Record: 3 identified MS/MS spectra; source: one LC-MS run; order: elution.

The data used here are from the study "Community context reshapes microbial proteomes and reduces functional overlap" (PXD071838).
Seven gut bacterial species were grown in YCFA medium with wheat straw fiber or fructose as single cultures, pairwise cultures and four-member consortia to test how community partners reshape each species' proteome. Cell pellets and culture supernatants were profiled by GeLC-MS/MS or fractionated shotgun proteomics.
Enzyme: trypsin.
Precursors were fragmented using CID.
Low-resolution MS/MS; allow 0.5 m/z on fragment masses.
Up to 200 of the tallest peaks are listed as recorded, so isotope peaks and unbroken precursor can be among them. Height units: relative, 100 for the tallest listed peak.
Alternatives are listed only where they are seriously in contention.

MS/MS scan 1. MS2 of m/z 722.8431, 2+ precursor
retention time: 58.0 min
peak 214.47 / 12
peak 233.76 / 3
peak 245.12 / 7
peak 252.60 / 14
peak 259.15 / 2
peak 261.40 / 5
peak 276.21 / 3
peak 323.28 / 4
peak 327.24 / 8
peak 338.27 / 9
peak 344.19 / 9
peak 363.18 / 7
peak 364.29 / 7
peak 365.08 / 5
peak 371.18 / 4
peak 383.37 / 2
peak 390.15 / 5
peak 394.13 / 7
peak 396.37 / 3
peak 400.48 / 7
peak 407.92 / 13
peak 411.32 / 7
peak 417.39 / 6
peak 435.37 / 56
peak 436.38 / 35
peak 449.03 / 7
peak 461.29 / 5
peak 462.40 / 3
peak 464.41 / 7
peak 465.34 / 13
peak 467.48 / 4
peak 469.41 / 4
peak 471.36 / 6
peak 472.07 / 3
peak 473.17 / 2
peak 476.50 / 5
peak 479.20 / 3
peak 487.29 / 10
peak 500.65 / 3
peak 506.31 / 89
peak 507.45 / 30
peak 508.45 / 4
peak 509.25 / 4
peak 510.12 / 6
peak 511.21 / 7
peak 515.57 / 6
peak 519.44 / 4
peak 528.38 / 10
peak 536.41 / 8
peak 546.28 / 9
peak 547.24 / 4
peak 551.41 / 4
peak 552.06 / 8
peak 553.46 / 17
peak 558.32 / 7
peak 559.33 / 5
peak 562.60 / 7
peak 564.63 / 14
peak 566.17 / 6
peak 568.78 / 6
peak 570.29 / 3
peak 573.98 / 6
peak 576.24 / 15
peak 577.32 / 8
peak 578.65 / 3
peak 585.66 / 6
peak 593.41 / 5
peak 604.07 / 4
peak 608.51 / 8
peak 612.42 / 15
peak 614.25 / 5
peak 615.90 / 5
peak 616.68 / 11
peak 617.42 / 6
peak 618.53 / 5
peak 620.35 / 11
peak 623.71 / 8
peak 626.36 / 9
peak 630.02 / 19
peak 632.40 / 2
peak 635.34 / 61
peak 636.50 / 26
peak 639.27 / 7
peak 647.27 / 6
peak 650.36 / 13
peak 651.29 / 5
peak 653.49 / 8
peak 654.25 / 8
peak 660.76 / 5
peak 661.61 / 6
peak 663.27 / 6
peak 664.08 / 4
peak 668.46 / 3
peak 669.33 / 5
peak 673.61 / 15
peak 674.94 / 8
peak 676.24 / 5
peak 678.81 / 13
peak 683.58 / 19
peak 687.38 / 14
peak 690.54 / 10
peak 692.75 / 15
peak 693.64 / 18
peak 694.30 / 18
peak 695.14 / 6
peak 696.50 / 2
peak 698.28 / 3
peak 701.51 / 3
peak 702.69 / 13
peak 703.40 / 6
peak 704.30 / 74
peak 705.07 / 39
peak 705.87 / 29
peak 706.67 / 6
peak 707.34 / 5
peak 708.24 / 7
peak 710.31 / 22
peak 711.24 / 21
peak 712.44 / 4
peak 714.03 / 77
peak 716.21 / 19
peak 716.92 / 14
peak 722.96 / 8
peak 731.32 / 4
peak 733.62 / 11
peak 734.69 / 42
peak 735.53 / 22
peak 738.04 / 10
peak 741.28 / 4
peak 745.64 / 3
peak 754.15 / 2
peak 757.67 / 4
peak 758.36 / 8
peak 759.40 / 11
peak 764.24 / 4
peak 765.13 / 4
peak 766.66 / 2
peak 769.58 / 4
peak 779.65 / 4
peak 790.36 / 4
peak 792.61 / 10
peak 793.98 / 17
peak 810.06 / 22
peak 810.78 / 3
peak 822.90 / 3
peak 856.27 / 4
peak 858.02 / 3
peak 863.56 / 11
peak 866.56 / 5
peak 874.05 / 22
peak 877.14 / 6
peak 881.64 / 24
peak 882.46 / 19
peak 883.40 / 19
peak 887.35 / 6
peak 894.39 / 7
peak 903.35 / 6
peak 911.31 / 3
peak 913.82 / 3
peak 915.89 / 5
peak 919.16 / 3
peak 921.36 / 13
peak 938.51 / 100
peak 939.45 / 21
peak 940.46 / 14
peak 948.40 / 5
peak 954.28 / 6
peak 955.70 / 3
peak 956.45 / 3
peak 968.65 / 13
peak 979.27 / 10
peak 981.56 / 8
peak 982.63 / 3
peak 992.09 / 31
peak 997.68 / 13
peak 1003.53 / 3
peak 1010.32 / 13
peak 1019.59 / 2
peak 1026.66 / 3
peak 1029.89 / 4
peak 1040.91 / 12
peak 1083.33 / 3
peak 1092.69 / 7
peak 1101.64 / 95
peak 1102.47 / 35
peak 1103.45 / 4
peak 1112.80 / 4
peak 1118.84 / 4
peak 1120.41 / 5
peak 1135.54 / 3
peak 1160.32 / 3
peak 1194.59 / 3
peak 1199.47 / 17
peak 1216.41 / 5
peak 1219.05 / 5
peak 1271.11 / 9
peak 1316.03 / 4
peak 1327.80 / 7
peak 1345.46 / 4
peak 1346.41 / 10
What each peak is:
338.27,y2 +YR
435.37,y3 +P
506.31,y4 +A
635.34,y5 +E
734.69,y6 +V
881.64,y7 +F
938.51,y8 +G
1101.64,y9 +Y
673.61,y11 2+ +N[Deamidated]E
344.19,b3 +VN[Deamidated]E
1010.32,b9
327.24,b3-NH3
546.28,b5-H2O
694.30,b6-NH3
479.20,a4
536.41,a5
921.36,b8-H2O or y8-NH3
714.03,p-H2O 2+
507.45,y4 M+1
636.50,y5 M+1
695.14,b6-NH3 M+1
735.53,y6 M+1
1102.47,y9 M+1
First choice: VN[Deamidated]EYGFVEAPYR
Chance of being right: 90%
Mods: deamidation on N2
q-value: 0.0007

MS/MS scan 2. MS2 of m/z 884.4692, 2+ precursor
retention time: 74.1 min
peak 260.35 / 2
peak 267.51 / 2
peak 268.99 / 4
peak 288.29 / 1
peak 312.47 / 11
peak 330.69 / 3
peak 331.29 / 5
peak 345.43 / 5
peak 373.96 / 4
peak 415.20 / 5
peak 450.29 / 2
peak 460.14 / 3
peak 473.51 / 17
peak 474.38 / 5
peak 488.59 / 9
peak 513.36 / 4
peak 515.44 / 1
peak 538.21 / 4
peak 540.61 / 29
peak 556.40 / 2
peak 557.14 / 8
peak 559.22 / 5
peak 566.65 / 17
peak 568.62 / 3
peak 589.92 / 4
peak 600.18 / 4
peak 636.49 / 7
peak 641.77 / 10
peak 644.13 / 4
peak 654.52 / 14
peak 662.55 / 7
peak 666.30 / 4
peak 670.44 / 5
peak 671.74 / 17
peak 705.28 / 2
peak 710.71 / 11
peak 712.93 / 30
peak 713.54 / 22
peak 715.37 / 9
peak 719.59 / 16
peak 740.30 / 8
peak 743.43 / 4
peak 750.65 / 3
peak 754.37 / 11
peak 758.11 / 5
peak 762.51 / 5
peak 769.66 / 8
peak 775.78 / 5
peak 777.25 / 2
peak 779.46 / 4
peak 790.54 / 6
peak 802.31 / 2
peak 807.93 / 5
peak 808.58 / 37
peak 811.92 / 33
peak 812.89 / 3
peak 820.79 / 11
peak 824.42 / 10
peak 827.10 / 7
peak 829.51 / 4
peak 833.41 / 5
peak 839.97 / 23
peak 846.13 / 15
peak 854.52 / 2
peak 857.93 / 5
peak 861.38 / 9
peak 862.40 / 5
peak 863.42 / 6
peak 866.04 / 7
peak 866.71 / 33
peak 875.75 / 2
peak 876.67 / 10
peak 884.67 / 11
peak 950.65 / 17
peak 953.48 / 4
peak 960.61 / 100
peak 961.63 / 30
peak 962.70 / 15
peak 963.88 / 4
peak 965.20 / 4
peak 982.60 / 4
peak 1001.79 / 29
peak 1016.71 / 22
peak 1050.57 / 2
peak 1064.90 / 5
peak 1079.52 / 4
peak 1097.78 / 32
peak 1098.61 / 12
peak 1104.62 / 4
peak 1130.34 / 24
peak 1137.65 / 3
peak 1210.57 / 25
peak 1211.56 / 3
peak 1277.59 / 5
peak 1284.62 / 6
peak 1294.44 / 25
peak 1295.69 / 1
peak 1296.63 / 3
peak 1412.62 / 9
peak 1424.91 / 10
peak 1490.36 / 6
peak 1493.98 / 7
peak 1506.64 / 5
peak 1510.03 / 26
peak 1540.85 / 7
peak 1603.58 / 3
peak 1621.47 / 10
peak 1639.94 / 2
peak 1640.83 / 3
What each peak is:
260.35,y2 +LK
331.29,y3 +A
473.51,y5 +AA
960.61,y9
1097.78,y10 +H
1210.57,y11 +L
662.55,y12 2+ +L
1424.91,y13 +T
712.93,y13 2+
827.10,y15 2+ +LD
671.74,b6
808.58,b7 +H
1295.69,b11
719.59,b13 2+ +AA
654.52,b6-NH3
790.54,b7-H2O
1016.71,b9-NH3
540.61,b5-H2O or y10-H2O 2+
474.38,y5 M+1
961.63,y9 M+1
1098.61,y10 M+1
1211.56,y11 M+1
First choice: N[Deamidated]LDTLLHPQFDAAALK
Chance of being right: 85%
Other candidates: NLDTLLHPQFDAAALK via the M+1 peak (confidence 10%)
The extra dalton could be deamidation or an isotope peak.
Mods: deamidation on N1
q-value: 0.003

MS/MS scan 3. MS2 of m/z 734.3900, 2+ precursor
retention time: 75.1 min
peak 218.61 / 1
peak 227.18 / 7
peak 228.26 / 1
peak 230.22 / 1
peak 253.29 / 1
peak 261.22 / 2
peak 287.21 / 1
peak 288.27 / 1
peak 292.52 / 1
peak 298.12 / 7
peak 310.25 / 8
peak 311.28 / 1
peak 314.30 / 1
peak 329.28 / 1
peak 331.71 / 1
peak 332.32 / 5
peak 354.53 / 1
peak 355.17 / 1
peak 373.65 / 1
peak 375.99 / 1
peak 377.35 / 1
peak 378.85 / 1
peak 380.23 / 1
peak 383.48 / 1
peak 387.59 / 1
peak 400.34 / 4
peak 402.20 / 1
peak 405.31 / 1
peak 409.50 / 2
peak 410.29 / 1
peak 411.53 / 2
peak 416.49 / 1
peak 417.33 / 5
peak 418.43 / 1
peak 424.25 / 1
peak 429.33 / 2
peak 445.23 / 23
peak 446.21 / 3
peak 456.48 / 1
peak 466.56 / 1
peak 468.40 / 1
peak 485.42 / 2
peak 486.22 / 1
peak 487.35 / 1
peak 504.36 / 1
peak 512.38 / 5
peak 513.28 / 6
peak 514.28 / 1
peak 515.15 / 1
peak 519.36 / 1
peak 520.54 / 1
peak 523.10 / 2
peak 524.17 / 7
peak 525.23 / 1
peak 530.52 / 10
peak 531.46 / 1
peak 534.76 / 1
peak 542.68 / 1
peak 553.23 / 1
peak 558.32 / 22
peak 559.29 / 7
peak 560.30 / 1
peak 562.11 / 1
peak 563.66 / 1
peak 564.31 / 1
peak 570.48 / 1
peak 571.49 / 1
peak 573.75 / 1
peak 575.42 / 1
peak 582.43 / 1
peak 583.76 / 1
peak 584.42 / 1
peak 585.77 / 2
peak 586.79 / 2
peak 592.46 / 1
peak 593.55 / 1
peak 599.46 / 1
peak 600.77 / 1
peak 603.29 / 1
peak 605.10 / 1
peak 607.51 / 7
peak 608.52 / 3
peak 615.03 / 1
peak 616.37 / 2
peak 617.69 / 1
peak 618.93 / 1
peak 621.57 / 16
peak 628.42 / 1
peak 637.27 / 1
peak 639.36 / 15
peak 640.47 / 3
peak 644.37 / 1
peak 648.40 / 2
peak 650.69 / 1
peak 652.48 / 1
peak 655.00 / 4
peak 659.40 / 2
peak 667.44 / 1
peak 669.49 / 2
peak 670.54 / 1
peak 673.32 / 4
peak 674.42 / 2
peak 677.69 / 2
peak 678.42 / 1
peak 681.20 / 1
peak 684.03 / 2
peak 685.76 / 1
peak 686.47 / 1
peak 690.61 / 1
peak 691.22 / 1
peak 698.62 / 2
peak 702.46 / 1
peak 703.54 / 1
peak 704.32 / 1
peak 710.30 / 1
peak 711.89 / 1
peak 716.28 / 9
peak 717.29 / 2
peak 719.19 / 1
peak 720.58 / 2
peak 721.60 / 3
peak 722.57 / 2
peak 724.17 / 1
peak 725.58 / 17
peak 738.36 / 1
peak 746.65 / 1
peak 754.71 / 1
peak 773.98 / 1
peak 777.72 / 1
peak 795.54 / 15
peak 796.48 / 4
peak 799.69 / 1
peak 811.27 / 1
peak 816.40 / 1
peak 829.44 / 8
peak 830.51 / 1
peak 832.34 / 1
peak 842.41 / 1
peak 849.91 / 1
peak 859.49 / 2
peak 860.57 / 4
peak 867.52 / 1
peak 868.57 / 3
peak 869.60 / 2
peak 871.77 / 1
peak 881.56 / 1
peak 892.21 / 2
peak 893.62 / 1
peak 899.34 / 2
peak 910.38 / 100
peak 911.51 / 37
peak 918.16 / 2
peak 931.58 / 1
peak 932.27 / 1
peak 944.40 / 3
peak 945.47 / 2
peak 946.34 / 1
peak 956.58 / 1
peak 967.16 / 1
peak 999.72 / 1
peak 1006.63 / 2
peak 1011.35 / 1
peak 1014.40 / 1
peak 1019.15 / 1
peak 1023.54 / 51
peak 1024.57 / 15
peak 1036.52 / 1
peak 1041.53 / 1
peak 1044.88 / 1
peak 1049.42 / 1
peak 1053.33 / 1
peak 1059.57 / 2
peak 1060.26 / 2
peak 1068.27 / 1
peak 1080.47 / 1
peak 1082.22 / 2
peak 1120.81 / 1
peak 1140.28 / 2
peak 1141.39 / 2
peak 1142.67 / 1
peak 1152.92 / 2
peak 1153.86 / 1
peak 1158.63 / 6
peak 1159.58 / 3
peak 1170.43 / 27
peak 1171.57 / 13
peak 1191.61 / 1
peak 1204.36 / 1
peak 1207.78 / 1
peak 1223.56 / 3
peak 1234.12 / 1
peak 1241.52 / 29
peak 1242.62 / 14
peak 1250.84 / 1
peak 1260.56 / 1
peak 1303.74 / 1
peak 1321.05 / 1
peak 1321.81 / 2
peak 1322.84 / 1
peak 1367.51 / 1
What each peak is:
310.25,y2 +YK
524.17,y4 +DV
639.36,y5 +D
795.54,y7 +GV
910.38,y8 +N[Deamidated]
1023.54,y9 +L
512.38,y9 2+
1170.43,y10 +F
585.77,y10 2+
1241.52,y11 +A
621.57,y11 2+
227.18,b2 +IL
298.12,b3 +A
445.23,b4 +F
558.32,b5 +L
673.32,b6 +N[Deamidated]
829.44,b8 +GV
944.40,b9 +D
1158.63,b11 +DV
1223.56,y11-H2O
417.33,a4
530.52,a5
725.58,p-H2O 2+
446.21,b4 M+1
525.23,y4 M+1
559.29,b5 M+1
640.47,y5 M+1
674.42,b6 M+1
796.48,y7 M+1
830.51,b8 M+1
911.51,y8 M+1
1024.57,y9 M+1
1159.58,b11 M+1
1171.57,y10 M+1
1242.62,y11 M+1
First choice: ILAFLN[Deamidated]GVDDVYK
Chance of being right: 99%
Mods: deamidation on N6
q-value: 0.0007